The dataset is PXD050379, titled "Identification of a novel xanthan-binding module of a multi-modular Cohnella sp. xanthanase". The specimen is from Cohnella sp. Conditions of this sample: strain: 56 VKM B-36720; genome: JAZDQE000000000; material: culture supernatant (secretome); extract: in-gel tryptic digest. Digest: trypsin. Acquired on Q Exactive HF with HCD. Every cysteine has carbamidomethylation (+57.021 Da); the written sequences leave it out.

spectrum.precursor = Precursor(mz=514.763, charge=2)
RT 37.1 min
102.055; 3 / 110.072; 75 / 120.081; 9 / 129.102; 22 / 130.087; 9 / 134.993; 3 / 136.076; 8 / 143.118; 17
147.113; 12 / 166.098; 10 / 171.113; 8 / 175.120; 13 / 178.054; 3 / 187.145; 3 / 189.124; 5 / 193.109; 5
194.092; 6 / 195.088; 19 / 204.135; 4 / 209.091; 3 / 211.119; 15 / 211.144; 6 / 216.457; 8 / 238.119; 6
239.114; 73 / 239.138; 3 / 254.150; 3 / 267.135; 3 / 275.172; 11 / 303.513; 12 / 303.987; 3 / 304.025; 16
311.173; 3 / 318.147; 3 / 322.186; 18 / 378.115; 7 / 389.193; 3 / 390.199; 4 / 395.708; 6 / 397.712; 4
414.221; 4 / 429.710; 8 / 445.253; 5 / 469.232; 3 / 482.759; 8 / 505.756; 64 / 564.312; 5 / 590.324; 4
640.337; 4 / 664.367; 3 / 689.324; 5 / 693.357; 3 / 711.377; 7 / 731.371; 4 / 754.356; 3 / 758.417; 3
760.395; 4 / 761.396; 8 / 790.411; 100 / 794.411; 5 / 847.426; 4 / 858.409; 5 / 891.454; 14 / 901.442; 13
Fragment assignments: 175.120: y1, 322.186: y2, 564.312: y4, 693.357: y5, 790.411: y6, 395.708: y6(2+), 891.454: y7, 239.114: b2, 689.324: b6-H2O, 211.119: a2, 505.756: parent-H2O(2+), 469.232: int PEIE, 102.055: imm. E, 110.072: imm. H, 120.081: imm. F
Interpretation: HTPEIEFR
Probability: 99%
Other contenders: -
PTMs: none
Elemental formula: C46H69N13O14
Monoisotopic mass: 1027.5087 Da
Share of listed intensity explained: 56%
Backbone bonds with an ion: 6 of 7
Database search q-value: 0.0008
Precursor neutral mass: 1027.511 Da
Order not fixed by the main ion series: I5-E6